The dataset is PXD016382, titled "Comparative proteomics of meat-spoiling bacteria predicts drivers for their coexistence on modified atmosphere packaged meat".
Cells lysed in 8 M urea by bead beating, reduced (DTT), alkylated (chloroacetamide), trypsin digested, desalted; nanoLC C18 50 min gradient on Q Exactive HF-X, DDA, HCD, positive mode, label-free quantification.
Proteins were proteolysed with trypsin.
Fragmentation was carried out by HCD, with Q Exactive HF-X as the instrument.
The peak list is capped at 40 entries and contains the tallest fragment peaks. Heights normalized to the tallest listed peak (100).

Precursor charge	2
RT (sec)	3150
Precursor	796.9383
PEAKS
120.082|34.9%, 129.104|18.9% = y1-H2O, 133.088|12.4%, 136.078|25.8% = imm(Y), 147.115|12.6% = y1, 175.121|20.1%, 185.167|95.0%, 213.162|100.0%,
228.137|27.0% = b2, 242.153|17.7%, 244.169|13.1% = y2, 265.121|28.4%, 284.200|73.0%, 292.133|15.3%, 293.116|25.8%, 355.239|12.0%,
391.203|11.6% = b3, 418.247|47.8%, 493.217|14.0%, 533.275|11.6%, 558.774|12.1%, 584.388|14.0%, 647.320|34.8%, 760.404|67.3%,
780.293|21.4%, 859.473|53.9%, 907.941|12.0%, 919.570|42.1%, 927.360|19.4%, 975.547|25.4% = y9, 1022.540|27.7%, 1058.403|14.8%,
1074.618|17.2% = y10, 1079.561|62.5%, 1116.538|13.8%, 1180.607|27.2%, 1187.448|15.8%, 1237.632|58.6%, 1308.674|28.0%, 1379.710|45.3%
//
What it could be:
1) LNYQVTSITDLTPK, probability 0.90
PTMs: none
Explained intensity: 12%
Bonds covered: 6 of 13
Stretches of unproven order: L1-N2, T6-T12
Likely interfering peptide: IVAAGTGYVLNDGSVR, charge 2, m/z 796.43; its peaks: y1 175.121, b2 213.162, b3 284.200, b4 355.239, y4 418.247, y5 533.275, y6 647.320, y7 760.404, y8 859.473, y9 1022.540, y10 1079.561, y11 1180.607, y12 1237.632, y13 1308.674, y14 1379.710